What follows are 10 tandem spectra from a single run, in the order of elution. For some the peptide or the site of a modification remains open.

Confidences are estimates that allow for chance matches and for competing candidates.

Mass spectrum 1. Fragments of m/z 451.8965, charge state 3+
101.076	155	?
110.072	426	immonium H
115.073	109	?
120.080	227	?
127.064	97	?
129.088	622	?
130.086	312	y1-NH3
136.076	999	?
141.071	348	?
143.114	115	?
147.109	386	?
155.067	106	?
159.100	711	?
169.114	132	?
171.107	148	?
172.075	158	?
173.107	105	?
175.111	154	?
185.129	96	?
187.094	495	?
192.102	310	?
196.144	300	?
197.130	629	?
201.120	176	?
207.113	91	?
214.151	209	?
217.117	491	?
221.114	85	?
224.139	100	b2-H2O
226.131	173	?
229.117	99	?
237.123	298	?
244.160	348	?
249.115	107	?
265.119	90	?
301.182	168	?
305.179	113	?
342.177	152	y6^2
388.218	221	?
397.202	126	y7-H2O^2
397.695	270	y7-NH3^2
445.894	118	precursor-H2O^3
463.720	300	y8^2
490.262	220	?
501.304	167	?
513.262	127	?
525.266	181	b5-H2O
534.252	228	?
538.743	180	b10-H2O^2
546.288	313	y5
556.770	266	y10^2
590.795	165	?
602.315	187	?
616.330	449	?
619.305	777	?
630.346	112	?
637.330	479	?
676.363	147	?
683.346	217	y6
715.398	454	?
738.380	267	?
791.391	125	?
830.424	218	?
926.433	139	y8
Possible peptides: {"QISVDQHGDNLK": "fairly high"}
Precursor mass error: -0.6 ppm
Protein match: Keratin, type II cytoskeletal 4 (KRT4, P19013)
Species: Homo sapiens

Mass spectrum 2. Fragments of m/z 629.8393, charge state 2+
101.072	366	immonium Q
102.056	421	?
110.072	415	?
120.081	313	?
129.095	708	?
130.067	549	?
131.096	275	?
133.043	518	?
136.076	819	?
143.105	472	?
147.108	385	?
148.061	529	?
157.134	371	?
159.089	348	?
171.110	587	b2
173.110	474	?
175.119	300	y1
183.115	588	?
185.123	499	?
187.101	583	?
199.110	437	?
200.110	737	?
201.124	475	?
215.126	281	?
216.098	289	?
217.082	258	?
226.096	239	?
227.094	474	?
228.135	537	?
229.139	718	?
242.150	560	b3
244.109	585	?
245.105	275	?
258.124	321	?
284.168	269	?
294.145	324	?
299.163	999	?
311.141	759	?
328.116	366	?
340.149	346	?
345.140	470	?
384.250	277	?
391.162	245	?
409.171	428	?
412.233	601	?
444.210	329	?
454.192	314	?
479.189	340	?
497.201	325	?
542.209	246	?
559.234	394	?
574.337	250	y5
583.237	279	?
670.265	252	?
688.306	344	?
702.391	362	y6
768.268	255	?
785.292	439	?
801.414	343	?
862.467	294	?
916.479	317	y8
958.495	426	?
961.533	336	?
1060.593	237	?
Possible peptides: {"GLATDVQTVAQR": "medium"}

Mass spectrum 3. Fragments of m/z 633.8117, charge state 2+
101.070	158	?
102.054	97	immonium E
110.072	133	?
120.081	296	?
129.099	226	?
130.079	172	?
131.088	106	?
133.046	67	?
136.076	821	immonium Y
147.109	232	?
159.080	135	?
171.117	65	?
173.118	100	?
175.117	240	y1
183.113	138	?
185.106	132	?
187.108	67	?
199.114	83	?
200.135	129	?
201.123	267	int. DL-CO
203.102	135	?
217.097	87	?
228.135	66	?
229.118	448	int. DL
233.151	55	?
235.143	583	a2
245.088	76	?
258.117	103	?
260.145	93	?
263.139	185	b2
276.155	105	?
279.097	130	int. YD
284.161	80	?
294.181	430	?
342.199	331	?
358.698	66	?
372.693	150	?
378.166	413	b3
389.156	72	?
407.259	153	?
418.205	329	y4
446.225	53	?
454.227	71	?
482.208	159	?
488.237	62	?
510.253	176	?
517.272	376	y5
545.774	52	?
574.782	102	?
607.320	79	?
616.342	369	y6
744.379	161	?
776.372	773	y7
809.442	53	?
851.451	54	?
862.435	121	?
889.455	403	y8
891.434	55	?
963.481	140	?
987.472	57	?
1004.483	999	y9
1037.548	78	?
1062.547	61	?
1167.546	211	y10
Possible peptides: {"VYDLC(+57.02)VVGGER": "high"}
Precursor mass error: +1.1 ppm
Protein match: IgGFc-binding protein (FCGBP, Q9Y6R7)
Species: Homo sapiens

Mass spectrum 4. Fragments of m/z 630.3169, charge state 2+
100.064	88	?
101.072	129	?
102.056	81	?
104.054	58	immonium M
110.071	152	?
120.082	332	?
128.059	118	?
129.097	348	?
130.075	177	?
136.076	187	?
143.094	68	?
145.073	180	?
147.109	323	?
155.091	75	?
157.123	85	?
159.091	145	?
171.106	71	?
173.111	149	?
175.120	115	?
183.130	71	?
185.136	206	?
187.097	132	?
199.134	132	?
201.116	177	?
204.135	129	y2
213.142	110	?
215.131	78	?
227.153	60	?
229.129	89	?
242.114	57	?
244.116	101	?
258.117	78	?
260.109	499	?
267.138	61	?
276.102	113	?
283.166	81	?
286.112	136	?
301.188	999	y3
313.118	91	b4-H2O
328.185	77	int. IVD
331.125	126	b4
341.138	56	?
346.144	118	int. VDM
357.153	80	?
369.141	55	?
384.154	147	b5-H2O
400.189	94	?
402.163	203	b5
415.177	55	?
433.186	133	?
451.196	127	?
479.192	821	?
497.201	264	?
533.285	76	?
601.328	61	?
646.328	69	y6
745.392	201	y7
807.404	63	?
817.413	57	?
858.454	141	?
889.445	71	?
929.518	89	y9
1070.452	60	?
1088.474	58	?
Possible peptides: {"SGDAAIVDMVPGK": "high"}
Precursor mass error: -2.8 ppm

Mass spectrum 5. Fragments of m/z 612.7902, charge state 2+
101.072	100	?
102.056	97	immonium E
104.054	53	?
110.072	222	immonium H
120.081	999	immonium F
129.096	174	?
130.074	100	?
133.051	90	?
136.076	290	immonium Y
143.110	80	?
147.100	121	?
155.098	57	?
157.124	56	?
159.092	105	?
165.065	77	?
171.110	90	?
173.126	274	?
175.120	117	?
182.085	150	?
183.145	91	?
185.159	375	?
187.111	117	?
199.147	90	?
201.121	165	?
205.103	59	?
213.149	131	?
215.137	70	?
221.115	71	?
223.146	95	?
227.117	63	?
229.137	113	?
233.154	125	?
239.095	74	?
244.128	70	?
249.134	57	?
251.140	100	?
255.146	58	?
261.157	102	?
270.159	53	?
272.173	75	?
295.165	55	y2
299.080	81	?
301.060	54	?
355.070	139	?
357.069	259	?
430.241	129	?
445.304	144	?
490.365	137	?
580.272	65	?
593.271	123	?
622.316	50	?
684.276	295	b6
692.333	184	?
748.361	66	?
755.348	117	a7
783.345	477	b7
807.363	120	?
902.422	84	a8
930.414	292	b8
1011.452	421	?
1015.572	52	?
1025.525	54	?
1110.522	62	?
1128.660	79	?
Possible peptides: {"HISEGC(+57.02)VFIY": "low"}

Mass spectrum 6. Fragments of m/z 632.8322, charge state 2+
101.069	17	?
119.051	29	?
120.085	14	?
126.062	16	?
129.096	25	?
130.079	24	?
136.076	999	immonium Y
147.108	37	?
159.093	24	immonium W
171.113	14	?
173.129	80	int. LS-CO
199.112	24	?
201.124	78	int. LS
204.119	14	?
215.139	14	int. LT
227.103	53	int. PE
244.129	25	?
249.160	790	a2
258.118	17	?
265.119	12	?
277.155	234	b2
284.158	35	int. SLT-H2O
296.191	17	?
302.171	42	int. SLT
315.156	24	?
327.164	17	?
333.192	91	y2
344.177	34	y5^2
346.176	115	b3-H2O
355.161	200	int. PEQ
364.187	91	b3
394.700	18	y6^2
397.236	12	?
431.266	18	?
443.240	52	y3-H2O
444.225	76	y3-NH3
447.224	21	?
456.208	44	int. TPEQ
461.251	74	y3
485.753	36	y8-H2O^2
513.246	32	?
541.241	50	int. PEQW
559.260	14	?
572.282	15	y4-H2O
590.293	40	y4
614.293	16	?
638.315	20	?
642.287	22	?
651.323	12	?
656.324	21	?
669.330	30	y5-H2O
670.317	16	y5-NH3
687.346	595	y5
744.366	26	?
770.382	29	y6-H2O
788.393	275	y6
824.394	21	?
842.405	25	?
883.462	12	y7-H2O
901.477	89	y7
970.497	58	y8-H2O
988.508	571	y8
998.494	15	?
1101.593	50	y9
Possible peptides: {"YLSLTPEQWK": "high"}
Precursor mass error: -0.1 ppm

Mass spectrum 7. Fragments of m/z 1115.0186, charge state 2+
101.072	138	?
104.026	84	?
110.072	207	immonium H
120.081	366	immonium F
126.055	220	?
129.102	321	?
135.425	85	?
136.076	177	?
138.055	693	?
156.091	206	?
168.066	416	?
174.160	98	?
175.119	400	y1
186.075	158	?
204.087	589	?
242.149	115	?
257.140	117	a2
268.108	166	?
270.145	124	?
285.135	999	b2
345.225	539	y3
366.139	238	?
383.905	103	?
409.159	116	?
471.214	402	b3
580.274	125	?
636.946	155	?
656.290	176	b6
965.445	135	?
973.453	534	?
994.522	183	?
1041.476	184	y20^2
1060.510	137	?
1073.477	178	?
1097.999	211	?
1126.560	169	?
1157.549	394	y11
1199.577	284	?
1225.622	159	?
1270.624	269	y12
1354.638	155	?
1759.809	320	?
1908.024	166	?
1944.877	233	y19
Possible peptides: {"FHWGGASSEISGSEHTVDGIR": "fairly high"}
Precursor mass error: -0.9 ppm
Protein match: Carbonic anhydrase 6 (CA6, P23280)
Species: Homo sapiens

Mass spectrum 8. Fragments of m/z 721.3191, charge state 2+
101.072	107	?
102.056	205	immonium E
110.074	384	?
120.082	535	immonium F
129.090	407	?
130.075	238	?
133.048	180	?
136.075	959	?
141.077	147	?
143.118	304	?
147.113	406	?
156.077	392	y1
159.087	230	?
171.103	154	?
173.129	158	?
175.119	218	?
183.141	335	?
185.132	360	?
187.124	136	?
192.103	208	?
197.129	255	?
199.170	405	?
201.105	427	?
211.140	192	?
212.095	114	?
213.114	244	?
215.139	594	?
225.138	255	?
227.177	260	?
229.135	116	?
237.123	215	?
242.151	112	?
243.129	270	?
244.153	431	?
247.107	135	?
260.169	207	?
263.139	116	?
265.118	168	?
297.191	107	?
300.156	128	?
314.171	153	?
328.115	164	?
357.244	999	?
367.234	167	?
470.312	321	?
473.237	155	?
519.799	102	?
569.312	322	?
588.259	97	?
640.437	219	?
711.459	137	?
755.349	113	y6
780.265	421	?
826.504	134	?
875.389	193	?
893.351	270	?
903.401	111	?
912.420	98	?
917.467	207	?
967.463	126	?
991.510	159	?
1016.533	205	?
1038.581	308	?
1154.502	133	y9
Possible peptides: {"TWDHFWLNEGH": "very low"}

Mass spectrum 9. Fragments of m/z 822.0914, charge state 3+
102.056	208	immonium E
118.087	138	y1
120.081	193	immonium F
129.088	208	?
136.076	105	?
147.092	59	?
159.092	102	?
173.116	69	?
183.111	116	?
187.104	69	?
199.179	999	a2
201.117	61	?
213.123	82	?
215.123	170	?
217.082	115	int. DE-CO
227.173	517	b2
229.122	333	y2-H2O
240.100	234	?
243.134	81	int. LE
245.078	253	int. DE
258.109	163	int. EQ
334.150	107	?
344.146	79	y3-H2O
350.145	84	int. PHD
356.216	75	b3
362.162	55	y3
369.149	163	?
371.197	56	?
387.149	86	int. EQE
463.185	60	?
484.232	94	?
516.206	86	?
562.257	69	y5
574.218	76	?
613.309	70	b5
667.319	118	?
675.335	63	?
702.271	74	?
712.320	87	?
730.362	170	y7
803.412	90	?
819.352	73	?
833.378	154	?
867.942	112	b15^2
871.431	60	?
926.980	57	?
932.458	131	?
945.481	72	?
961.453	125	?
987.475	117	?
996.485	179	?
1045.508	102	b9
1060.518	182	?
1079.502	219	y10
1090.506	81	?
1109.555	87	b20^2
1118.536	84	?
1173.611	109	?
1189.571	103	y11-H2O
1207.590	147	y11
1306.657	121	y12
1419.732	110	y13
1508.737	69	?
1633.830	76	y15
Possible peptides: {"LLEQEFADVIVKPHDPATVDEV": "high"}
Precursor mass error: -0.4 ppm
Protein match: Cornulin (CRNN, Q9UBG3)
Species: Homo sapiens

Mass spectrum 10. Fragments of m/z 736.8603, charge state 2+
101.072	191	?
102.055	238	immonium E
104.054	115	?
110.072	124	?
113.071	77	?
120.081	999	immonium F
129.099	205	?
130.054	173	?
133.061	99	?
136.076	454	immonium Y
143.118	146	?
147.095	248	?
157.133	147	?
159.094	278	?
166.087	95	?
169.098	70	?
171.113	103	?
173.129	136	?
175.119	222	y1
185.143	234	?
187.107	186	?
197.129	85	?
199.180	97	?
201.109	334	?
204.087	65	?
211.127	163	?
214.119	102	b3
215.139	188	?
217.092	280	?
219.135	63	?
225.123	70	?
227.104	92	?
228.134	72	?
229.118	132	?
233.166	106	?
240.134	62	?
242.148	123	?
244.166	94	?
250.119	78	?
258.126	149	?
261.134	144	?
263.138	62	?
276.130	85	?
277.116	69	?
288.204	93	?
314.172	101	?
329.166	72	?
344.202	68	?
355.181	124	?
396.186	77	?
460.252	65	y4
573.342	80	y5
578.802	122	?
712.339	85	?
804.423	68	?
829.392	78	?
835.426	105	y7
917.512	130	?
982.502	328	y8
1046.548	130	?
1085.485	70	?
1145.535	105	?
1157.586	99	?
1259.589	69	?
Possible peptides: {"GGVNYFFDIEVGR": "medium"}

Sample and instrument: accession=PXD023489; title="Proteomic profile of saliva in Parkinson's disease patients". The sample derives from Homo sapiens. Saliva in urea buffer, reduced with TCEP, alkylated with IAA, SP3 bead cleanup, trypsin/Lys-C digestion; nanoAcquity BEH C18 nanoLC (160 min gradient) coupled to Q Exactive, data-dependent top-12, label-free. Conditions of this sample: material: saliva. Enzyme: trypsin. Data were collected on Q Exactive.